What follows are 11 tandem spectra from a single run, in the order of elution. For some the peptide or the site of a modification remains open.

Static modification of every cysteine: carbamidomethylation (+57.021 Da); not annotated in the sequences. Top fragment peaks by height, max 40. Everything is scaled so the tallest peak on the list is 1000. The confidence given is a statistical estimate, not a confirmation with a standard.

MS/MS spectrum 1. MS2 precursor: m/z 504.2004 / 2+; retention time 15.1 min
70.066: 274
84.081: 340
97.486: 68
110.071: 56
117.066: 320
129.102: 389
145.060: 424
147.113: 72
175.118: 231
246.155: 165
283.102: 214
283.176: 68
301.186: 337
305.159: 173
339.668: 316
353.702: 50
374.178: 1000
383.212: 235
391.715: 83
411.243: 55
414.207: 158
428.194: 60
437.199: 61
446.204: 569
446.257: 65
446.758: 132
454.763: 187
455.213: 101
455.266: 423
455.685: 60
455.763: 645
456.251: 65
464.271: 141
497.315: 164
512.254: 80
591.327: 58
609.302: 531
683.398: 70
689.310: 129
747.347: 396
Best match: SGSS(ph)PEHAR [confident, 98%]
Modifications: phosphorylation on S4
Monoisotopic mass: 1006.3869 Da
Residues the ladder does not order: S1-G2, S3-S4
Explained peaks: y5 (609.302), b2 (145.060), a2 (117.066), y6-H3PO4++ (339.668), imm(P) (70.066), y3 (383.212), y1 (175.118), y5++ (305.159), y2 (246.155), prec-H3PO4++ (455.213), y4 (512.254), imm(H) (110.071)

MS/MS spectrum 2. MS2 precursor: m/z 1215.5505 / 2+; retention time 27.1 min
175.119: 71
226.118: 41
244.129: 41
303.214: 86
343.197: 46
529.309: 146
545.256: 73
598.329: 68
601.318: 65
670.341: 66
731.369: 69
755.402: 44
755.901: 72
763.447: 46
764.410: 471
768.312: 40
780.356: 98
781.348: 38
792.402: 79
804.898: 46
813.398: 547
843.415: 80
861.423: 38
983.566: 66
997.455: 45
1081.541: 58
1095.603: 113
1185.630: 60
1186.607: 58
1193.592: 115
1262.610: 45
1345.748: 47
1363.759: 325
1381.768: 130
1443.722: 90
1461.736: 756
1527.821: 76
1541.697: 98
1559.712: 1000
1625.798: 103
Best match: TTQVVSADS(ph)AIQM(ox)LFYM(ox)EKR [possible, 40%]; or TTQVVSADSAIQM(ox)LFY(ph)M(ox)EKR [unlikely, 30%]; or TTQVVS(ph)ADSAIQM(ox)LFYM(ox)EKR [unlikely, 10%]
The peaks do not settle the modification site.
Explained peaks for the first candidate: y11 (1461.736), b5 (529.309), b14 (1541.697), b14-H3PO4 (1443.722), y2 (303.214), y1 (175.119), y11++ (731.369), b6-H2O (598.329), b7-NH3 (670.341)

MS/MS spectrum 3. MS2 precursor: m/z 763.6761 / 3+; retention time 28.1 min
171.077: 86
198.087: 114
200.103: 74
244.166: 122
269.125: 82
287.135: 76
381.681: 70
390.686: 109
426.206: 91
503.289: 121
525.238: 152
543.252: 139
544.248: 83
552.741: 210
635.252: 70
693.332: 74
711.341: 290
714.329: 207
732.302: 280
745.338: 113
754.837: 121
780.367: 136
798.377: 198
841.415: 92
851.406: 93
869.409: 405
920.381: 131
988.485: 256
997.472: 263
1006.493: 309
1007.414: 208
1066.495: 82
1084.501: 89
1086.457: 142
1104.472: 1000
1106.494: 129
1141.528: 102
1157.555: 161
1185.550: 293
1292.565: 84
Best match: EERQPASAQSTPSTSPHSS(ph)PK [likely, 75%]; or EERQPASAQSTPSTSPHS(ph)SPK [unlikely, 20%]
The peaks do not settle the modification site.
Explained peaks for the first candidate: y10 (1104.472), b8 (869.409), y10-H3PO4 (1006.493), b11 (1185.550), b6 (711.341), y6 (732.302), b9 (997.472), y10++ (552.741), y9 (1007.414), b7 (798.377), a11 (1157.555), b4-H2O (525.238), y10-H2O (1086.457), b4 (543.252), b7-H2O (780.367), y8 (920.381), y2 (244.166), b7-H2O++ (390.686), b8-H2O (851.406), a8 (841.415), b8-H2O++ (426.206), b10 (1084.501), y12 (1292.565), internal SAQ-H2O (269.125), b10-H2O (1066.495), internal SAQ (287.135), b6-H2O (693.332), internal AQ (200.103), y5 (635.252)

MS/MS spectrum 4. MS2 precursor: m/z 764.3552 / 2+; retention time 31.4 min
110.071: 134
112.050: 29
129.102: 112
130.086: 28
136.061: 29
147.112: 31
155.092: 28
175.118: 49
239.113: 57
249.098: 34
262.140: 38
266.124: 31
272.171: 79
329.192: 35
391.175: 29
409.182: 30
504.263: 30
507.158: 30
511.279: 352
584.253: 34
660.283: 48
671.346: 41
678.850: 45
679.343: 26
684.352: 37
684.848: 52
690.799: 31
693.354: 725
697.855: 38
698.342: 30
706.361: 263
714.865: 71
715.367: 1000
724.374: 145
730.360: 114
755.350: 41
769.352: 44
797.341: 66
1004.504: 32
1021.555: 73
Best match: THTS(ph)PPRAPSSPGR [probable, 85%]
Modifications: phosphorylation on S4
Monoisotopic mass: 1526.6991 Da
Residues the ladder does not order: T1-H2, T3-S4, P5-R7, A8-S11, P12-G13
Explained peaks: prec-H3PO4++ (715.367), y10++ (511.279), imm(H) (110.071), y10 (1021.555), b2 (239.113), y1 (175.118), prec-H2O++ (755.350), y7 (671.346), y3 (329.192), b4 (507.158), b4-H3PO4 (409.182)

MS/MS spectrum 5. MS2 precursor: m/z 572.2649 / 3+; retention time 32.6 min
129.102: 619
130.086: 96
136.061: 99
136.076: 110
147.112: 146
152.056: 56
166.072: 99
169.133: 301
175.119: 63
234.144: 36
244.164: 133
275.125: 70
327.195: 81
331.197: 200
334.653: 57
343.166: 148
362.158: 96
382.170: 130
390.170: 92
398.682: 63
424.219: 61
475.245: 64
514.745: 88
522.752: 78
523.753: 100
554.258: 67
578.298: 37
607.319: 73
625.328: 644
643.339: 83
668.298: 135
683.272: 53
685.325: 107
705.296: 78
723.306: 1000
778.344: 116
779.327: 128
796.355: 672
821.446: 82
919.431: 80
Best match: LSHTDNQPVPS(ph)QSPK [likely, 80%]; or LSHTDNQPVPSQS(ph)PK [unlikely, 15%]
The peaks do not settle the modification site.
Explained peaks for the first candidate: y6 (723.306), b7 (796.355), y6-H3PO4 (625.328), y1-H2O (129.102), y3 (331.197), y1 (147.112), b6 (668.298), y2 (244.164), b7-NH3 (779.327), b7-H2O (778.344), y1-NH3 (130.086), y6++ (362.158), b7-NH3++ (390.170), y8-H3PO4 (821.446), y8 (919.431), y6-H2O (705.296), b5 (554.258), b7++ (398.682), b6++ (334.653)

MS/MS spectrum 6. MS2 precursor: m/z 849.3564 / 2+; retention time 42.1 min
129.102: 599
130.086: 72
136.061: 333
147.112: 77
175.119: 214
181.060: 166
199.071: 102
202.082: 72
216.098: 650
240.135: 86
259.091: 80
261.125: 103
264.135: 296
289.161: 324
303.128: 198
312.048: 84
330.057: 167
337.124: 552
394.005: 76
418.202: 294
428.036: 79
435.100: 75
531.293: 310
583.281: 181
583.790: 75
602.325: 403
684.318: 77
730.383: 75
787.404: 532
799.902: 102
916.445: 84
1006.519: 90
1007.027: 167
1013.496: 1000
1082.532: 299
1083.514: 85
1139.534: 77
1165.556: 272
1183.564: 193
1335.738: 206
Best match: SQSNTS(ph)PEGQALENR [probable, 95%]
Modifications: phosphorylation on S6
Monoisotopic mass: 1696.7054 Da
Residues the ladder does not order: S1-Q2, N4-S6
Explained peaks: y9 (1013.496), b2 (216.098), y7 (787.404), y5 (602.325), y2 (289.161), y4 (531.293), y3 (418.202), y1 (175.119), b3 (303.128), y11-H3PO4 (1183.564), b2-NH3 (199.071), y8 (916.445), y6 (730.383), internal SN (202.082)

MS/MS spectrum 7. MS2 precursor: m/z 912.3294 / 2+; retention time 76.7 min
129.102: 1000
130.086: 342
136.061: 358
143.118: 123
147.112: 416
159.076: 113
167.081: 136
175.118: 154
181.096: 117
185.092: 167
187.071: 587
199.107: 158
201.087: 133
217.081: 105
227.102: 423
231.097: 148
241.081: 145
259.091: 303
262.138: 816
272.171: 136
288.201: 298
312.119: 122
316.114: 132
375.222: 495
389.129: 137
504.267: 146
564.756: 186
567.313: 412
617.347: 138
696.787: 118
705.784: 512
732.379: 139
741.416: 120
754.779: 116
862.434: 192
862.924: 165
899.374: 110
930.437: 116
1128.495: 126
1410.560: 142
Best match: ADEPS(ph)SEES(ph)DLEIDK [likely, 65%]; or ADEPSS(ph)EES(ph)DLEIDK [unlikely, 30%]
The peaks do not settle the modification site.
Explained peaks for the first candidate: y1-H2O (129.102), y2 (262.138), b2 (187.071), y12-H3PO4++ (705.784), y3 (375.222), internal EP (227.102), y1 (147.112), y1-NH3 (130.086), internal EE (259.091), internal EP-CO (199.107), internal EE-CO (231.097), y4 (504.267), internal EE-H2O (241.081), y12-H3PO4 (1410.560), y6 (732.379), y5 (617.347), b3 (316.114), y8-H3PO4 (930.437), y12++ (754.779), a2 (159.076), y7 (899.374), internal SE (217.081)

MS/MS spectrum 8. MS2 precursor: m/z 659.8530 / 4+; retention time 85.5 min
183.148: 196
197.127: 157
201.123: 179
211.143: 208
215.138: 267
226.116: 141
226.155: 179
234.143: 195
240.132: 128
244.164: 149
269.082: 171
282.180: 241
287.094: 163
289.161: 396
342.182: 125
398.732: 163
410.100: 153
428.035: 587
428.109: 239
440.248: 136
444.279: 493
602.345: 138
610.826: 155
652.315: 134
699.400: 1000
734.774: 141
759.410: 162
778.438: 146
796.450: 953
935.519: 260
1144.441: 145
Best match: MPLAQKPALAPKPTSQT(ph)PPASPLSK [likely, 80%]; or MPLAQKPALAPKPTS(ph)QTPPASPLSK [unlikely, 5%]
The peaks do not settle the modification site.
Explained peaks for the first candidate: y7 (699.400), y8 (796.450), y4 (444.279), y19-H3PO4++ (935.519), internal PLA (282.180), internal PL (211.143), internal PL-CO (183.148), y2 (234.143), internal LS (201.123), internal KP (226.155), y8++ (398.732), y15-H3PO4++ (759.410), y8-H2O (778.438), y6 (602.345), y9-H3PO4++ (440.248), b3 (342.182)

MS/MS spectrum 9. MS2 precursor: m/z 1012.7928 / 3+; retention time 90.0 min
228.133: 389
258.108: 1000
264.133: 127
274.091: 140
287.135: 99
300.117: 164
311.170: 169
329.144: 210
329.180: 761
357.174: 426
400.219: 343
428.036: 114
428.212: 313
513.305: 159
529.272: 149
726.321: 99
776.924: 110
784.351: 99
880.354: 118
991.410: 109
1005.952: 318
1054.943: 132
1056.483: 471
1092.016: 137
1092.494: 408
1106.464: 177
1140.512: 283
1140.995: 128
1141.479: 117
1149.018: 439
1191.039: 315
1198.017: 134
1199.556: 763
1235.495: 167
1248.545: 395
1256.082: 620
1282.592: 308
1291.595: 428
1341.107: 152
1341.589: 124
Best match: AEGVALTNATGAVESTSQAGDRGSVS(ph)SYDR [unlikely, 30%]; or AEGVALTNATGAVESTSQAGDRGSVSS(ph)YDR [unlikely, 25%]; or AEGVALTNATGAVESTSQAGDRGS(ph)VSSYDR [unlikely, 20%]
The peaks do not settle the modification site.
Explained peaks for the first candidate: b3 (258.108), y24-H3PO4++ (1199.556), a4 (329.180), y25-H3PO4++ (1256.082), y21-H3PO4++ (1056.483), y23-H3PO4++ (1149.018), y26-H3PO4++ (1291.595), b4 (357.174), y24++ (1248.545), internal GVA (228.133), a5 (400.219), y20-H3PO4++ (1005.952), b5 (428.212), y9 (1106.464), y22-H3PO4++ (1092.016), y23++ (1198.017), y20++ (1054.943), y22++ (1140.995), y15-H3PO4++ (784.351), internal TNA (287.135)

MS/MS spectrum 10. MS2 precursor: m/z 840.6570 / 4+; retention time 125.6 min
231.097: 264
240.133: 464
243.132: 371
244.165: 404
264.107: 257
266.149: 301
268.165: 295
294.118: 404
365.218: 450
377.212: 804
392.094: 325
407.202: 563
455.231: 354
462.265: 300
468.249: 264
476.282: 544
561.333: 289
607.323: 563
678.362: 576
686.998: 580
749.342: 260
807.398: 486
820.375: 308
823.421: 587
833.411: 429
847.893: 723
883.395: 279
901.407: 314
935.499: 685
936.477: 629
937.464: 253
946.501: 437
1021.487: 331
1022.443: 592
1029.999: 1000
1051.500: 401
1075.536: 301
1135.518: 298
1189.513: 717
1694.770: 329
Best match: S(ph)SHLPTEVIEKPPAVPVSFEISDAKDDSER [possible, 45%]; or SS(ph)HLPTEVIEKPPAVPVSFEISDAKDDSER [possible, 45%]
The peaks do not settle the modification site.
Explained peaks for the first candidate: y19++ (1029.999), y15++ (847.893), y19+++ (686.998), b4-H3PO4 (407.202), internal PPAV (365.218), b9-H3PO4 (946.501), b15++ (833.411), b3-H3PO4 (294.118), y19-NH3++ (1021.487), y15 (1694.770), b3 (392.094), y7 (820.375), internal PPA (266.149), b10-H3PO4 (1075.536), internal PPAVP (462.265), y10 (1135.518), internal PAV (268.165), internal PPAVPV (561.333), y6 (749.342)

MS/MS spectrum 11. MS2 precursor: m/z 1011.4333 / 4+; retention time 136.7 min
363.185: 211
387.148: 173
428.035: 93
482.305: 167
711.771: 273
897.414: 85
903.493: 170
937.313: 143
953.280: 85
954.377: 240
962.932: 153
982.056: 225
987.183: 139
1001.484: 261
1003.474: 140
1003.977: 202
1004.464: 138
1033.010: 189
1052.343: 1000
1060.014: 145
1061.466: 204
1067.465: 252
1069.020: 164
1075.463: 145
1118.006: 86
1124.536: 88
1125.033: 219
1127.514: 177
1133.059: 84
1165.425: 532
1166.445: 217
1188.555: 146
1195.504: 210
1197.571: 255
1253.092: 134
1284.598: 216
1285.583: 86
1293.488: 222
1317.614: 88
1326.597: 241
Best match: VPGQGS(ph)SEDDLQEEEQIEQAIKEHLNQGSS(ph)QETDK [unlikely, 25%]; or VPGQGSS(ph)EDDLQEEEQIEQAIKEHLNQGSS(ph)QETDK [unlikely, 20%]; or VPGQGS(ph)SEDDLQEEEQIEQAIKEHLNQGS(ph)SQETDK [unlikely, 20%]; or VPGQGSS(ph)EDDLQEEEQIEQAIKEHLNQGS(ph)SQETDK [unlikely, 20%]
The peaks do not settle the modification site.
Explained peaks for the first candidate: b10 (1052.343), b11 (1165.425), y21-H3PO4++ (1197.571), b11-H3PO4 (1067.465), y23-H3PO4++ (1326.597), b10-H3PO4 (954.377), b12 (1293.488), y3 (363.185), b12-H3PO4 (1195.504), y18++ (1061.466), internal QEE (387.148), y19-H3PO4++ (1069.020), y11-H3PO4 (1188.555), y10-H3PO4 (1075.463), b9 (937.313), y19++ (1118.006), y15++ (897.414), y20-H3PO4++ (1133.059)

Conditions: Species listed for the study: Macaca mulatta and Rattus norvegicus. The sample: material: dorsolateral prefrontal cortex; time: 7 years of age; age group: young; extract: heat-stable fraction, TiO2 phosphopeptide enrichment. The protein sample was treated with trypsin for digestion. The measurements were made on Q Exactive.